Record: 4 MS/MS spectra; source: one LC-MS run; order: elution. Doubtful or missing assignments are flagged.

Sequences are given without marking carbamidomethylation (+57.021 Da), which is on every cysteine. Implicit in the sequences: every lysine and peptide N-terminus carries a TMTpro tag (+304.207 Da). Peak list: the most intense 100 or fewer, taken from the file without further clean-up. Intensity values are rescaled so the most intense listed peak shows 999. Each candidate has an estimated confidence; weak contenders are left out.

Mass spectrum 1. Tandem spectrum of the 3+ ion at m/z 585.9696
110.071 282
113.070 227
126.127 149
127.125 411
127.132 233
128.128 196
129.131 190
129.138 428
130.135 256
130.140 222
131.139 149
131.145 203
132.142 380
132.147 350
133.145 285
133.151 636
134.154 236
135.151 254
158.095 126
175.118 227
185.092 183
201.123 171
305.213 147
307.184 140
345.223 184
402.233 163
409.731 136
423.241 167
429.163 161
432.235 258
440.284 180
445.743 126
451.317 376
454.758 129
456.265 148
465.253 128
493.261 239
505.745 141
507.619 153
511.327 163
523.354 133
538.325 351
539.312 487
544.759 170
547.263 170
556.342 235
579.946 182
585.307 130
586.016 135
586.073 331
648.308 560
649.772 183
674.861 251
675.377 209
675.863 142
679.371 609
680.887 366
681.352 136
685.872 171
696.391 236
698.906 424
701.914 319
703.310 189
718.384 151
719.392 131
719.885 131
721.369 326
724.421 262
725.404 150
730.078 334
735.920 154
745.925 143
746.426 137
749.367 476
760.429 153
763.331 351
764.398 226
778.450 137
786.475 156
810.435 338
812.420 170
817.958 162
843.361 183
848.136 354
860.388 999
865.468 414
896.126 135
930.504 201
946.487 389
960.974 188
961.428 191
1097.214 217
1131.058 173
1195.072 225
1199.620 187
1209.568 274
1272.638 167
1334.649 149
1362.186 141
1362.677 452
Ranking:
1) YARVTPDTDWAR selected as M+1 - 0.90
Peak annotations: y1+ (175.12), y3+ (432.24), y4+ (547.26), y5+ (648.31), y6+ (763.33), y7+ (860.39), y8+ (961.43), b2+ (539.31), y7-NH3+ (843.36), a1+ (440.28), cleaved tag (305.21), reporter ion (126.13), reporter ion (127.13), reporter ion (127.13), reporter ion (128.13), reporter ion (129.13), reporter ion (129.14), reporter ion (130.14), reporter ion (130.14), reporter ion (131.14), reporter ion (131.15), reporter ion (132.14), reporter ion (132.15), reporter ion (133.15), reporter ion (133.15), reporter ion (134.15), reporter ion (135.15)

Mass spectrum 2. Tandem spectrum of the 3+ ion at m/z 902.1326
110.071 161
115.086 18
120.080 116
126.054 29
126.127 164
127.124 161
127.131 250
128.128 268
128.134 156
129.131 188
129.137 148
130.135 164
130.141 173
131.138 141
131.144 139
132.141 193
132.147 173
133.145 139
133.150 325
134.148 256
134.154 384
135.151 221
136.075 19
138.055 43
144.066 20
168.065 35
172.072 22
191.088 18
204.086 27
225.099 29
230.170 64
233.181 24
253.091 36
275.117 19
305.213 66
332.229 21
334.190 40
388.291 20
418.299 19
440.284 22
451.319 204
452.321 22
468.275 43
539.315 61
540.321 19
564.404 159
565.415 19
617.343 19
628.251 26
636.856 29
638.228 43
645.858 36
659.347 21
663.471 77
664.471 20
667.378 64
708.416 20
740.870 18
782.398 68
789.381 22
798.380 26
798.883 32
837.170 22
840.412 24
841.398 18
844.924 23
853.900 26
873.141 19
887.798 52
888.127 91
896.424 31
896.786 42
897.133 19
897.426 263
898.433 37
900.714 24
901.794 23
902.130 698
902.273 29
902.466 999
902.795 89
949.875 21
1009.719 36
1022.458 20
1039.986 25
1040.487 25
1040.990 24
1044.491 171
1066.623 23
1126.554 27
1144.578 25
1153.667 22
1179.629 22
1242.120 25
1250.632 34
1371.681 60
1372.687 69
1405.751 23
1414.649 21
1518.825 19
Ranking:
1) YAQDDFVLDHSECRVLK selected as M+1 - 0.90
Peak annotations: y1+ (451.32), y2+ (564.40), y3+ (663.47), b1+ (468.28), b2+ (539.32), b3+ (667.38), b4+ (782.40), b5+ (897.43), b6+ (1044.49), b9+ (1371.68), b11++ (798.38), b11-H2O++ (789.38), b12-H2O++ (853.90), a1+ (440.28), int. HS (225.10), int. DH (253.09), imm(H) (110.07), imm(F) (120.08), imm(Y) (136.08), cleaved tag (305.21), reporter ion (126.13), reporter ion (127.12), reporter ion (127.13), reporter ion (128.13), reporter ion (128.13), reporter ion (129.13), reporter ion (129.14), reporter ion (130.14), reporter ion (130.14), reporter ion (131.14), reporter ion (131.14), reporter ion (132.14), reporter ion (132.15), reporter ion (133.15), reporter ion (133.15), reporter ion (134.15), reporter ion (134.15), reporter ion (135.15), y1+ isotope (452.32), b2+ isotope (540.32), y3+ isotope (664.47), b11++ isotope (798.88), b5+ isotope (898.43), b9+ isotope (1372.69)

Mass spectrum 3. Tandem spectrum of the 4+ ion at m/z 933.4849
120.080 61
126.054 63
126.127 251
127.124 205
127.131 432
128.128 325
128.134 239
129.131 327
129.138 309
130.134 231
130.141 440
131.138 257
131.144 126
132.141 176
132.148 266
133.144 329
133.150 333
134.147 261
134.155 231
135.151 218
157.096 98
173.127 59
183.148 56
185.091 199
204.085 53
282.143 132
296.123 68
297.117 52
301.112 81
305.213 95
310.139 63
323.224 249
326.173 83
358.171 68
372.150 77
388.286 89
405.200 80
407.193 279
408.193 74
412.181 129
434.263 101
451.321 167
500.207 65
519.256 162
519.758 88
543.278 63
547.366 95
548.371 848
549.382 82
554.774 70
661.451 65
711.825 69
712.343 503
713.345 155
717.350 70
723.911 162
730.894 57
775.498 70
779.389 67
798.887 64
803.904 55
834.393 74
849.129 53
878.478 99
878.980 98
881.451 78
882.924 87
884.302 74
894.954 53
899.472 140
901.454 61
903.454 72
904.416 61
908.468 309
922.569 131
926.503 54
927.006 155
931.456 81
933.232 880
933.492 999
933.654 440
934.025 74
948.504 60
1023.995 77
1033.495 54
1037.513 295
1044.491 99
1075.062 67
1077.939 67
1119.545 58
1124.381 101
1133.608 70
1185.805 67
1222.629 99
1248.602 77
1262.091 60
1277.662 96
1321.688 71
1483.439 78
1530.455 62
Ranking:
1) EYDPVEARQGQ(+0.98)DAIPPPDPGEQIFNLPK selected as M+1 - 0.45
2) EYDPVEARQ(+0.98)GQDAIPPPDPGEQIFNLPK selected as M+1 - 0.45
Peak annotations for the first candidate: y1+ (451.32), y2+ (548.37), y3+ (661.45), y4+ (775.50), y5+ (922.57), y10++ (723.91), y13++ (878.48), y14++ (927.01), b1+ (434.26), b3+ (712.34), b5+ (908.47), b6+ (1037.51), b13++ (882.92), parent++++ (933.23), int. PPD (310.14), int. PVE (326.17), int. PPPD (407.19), int. PGEQ (412.18), imm(F) (120.08), cleaved tag (305.21), reporter ion (126.13), reporter ion (127.12), reporter ion (127.13), reporter ion (128.13), reporter ion (128.13), reporter ion (129.13), reporter ion (129.14), reporter ion (130.13), reporter ion (130.14), reporter ion (131.14), reporter ion (131.14), reporter ion (132.14), reporter ion (132.15), reporter ion (133.14), reporter ion (133.15), reporter ion (134.15), reporter ion (134.16), reporter ion (135.15), int. PPPD isotope (408.19), b3+ isotope (713.35), y13++ isotope (878.98)

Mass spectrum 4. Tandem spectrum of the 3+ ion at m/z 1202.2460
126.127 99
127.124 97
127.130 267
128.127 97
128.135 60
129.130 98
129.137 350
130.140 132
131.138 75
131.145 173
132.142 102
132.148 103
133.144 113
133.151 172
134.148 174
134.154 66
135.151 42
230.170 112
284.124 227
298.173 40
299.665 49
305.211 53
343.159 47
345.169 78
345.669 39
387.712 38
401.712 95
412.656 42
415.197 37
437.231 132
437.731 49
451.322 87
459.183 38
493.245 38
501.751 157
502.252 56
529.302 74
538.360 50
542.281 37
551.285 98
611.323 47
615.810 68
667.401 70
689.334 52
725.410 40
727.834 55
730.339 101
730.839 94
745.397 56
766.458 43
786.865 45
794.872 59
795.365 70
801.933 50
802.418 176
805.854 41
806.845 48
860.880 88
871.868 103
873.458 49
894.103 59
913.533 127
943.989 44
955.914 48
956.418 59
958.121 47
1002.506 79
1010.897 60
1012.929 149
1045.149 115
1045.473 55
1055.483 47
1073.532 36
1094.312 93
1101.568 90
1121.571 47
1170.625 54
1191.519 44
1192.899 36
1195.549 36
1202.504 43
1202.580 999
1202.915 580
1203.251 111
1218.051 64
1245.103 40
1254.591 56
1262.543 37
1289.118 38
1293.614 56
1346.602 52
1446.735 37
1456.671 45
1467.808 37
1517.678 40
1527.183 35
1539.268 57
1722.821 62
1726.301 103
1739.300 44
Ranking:
1) SHCIAEVENDEMPADLPSLAADFVESK, carrying a sodium ion in place of a proton (+21.982 Da) at an undetermined site - 0.90
Peak annotations: y1+ (451.32), y2+ (538.36), y3+ (667.40), y4+ (766.46), y5+ (913.53), y8+ (1170.63), y11+ (1467.81), y17++ (1073.53), b2+ (529.30), b3+ (689.33), b3++ (345.17), b4+ (802.42), b4++ (401.71), b5+ (873.46), b5++ (437.23), b6+ (1002.51), b6++ (501.75), b7+ (1101.57), b7++ (551.29), b8++ (615.81), b10++ (730.34), b11++ (794.87), b15++ (1012.93), b19++ (1218.05), b21++ (1289.12), b22++ (1346.60), y11-H2O++ (725.41), y21-NH3++ (1293.61), b7-H2O++ (542.28), int. LPS (298.17), int. VEN (343.16), cleaved tag (305.21), reporter ion (126.13), reporter ion (127.12), reporter ion (127.13), reporter ion (128.13), reporter ion (128.14), reporter ion (129.13), reporter ion (129.14), reporter ion (130.14), reporter ion (131.14), reporter ion (131.15), reporter ion (132.14), reporter ion (132.15), reporter ion (133.14), reporter ion (133.15), reporter ion (134.15), reporter ion (134.15), reporter ion (135.15), b3++ isotope (345.67), b5++ isotope (437.73), b6++ isotope (502.25), b10++ isotope (730.84)

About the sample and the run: The analysed material came from Homo sapiens. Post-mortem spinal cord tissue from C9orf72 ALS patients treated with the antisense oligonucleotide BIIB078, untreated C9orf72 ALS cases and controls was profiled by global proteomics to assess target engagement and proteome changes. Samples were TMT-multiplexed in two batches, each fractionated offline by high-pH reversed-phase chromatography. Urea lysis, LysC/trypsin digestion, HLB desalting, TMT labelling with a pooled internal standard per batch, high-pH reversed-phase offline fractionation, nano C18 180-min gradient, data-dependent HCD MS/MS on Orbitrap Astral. Experimental condition: run type: fraction series; material: spinal cord tissue; extract: high-pH reversed-phase peptide fraction; fraction: 62. Proteins were cut into peptides with trypsin. Data were collected with HCD fragmentation on Orbitrap Astral.